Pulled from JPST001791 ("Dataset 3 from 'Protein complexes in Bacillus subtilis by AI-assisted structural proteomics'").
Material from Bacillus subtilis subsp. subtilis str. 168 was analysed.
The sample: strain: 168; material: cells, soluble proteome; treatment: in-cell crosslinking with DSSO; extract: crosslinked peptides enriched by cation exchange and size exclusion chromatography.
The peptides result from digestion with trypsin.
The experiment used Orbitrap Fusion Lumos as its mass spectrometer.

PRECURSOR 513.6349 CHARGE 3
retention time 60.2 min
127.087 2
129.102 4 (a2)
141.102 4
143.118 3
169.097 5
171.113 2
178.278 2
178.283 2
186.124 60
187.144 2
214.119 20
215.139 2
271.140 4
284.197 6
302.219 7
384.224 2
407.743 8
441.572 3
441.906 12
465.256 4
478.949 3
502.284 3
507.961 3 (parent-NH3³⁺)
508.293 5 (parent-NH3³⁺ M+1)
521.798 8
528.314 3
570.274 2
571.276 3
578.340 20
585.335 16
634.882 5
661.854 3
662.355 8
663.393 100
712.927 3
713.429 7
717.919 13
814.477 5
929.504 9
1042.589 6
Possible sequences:
* GVLVVAQGVDNVQIK, 60%
* something else, 40%
Precursor neutral mass: 1537.883 Da